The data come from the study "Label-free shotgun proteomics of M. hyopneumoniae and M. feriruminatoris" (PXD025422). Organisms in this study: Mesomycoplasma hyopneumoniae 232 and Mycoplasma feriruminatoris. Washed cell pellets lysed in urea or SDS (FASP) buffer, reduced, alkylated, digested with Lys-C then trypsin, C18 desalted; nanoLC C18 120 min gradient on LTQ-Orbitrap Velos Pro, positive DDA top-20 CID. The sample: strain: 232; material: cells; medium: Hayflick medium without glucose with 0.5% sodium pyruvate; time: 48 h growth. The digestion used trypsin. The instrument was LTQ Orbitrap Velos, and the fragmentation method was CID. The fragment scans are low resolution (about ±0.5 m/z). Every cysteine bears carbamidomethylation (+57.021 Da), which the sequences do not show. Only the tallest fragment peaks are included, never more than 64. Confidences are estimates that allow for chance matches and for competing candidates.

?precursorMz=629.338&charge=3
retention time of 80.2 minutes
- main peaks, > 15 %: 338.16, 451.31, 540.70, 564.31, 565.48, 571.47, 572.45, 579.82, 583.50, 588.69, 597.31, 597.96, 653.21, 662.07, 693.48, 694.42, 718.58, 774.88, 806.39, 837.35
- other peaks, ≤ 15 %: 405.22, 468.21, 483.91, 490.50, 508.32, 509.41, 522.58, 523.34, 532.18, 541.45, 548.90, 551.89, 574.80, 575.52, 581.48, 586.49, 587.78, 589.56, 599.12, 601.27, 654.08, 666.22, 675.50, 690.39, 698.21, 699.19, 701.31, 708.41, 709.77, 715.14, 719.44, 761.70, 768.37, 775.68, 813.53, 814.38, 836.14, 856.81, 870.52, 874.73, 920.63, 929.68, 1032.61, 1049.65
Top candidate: HKLESLEENLELIYR
Conf.: 99%
Not ruled out: none found
Modifications: none
Calculated monoisotopic mass: 1884.9945 Da
Share of listed intensity explained: 54%
Cleavages seen: 10 of 14
Measured neutral mass: 1884.992 Da
Peak labels: 693.48 = y5, 564.31 = y4, 718.58 = b12++, 597.31 = b10++, 662.07 = b11++, 806.39 = y6, 451.31 = y3, 694.42 = y5 M+1, 540.70 = b9++, 774.88 = b13++, 571.47 = b14+++, 565.48 = y4 M+1, 338.16 = y2, 837.35 = b7, 920.63 = y7, 483.91 = b8++, 708.41 = b6, 1049.65 = y8, 508.32 = b4